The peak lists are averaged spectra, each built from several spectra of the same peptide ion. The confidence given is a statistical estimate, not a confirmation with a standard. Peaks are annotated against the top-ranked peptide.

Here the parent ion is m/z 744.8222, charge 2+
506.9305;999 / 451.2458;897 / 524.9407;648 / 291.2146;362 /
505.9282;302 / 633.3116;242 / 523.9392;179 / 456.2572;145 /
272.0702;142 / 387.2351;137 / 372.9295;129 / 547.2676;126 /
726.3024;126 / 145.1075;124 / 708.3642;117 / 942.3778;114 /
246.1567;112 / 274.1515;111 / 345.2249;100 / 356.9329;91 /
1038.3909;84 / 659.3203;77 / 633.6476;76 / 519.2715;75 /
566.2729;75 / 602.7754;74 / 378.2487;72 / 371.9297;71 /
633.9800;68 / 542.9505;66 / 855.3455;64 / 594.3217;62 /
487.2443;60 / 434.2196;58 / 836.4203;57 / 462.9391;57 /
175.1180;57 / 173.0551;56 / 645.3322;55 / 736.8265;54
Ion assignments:
- 145.1075: intact tag
- 246.1567: a1+
- 274.1515: b1+
- 291.2146: y1+
- 387.2351: b2+
- 434.2196: y2-NH3+
- 451.2458: y2+
- 519.2715: a3+
- 547.2676: b3+
- 566.2729: y3+
- 726.3024: y4+
- 855.3455: y5+
- 942.3778: y6+
- 1038.3909: b7+
Putative IDs: {"[iTRAQ4plex]-EIC[Carbamidomethyl]SEC[Carbamidomethyl]DC[Carbamidomethyl]K[iTRAQ4plex]": "firm"}
Matched intensity: 38%; Backbone bonds with an ion: 8 of 8; Order not fixed by the main ion series: none

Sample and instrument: The sample comes from Plasmodium falciparum. Which fragmentation method? HCD.